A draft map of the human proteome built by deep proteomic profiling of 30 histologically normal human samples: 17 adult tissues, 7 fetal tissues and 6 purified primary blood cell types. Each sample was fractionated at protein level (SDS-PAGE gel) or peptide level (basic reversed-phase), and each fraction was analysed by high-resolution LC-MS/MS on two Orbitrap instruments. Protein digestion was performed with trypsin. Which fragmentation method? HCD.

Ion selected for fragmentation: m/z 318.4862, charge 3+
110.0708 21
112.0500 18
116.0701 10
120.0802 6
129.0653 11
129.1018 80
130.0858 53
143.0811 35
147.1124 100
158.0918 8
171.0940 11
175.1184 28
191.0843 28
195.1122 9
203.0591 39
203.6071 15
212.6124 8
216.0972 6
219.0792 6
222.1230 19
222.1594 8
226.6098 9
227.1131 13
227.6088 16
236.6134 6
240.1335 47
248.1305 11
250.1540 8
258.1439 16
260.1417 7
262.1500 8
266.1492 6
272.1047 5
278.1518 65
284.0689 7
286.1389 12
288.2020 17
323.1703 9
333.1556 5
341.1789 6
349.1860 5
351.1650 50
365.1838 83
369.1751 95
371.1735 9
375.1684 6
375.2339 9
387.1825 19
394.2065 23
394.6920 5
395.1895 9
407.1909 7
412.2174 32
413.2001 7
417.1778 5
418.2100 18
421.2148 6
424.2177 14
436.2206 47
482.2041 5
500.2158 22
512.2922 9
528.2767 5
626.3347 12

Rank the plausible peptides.
EKEMASMK, probability 99%

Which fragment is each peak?
147.1124 [y1] | 369.1751 [b3-H2O] | 365.1838 [y3] | 129.1018 [y1-H2O] | 278.1518 [y2] | 130.0858 [y1-NH3] | 436.2206 [y4] | 240.1335 [b2-H2O] | 191.0843 [internal SM-CO] | 500.2158 [b4-H2O] | 387.1825 [b3] | 418.2100 [y4-H2O] | 258.1439 [b2] | 260.1417 [y2-H2O] | 219.0792 [internal SM]

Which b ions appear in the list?
b2 and b3.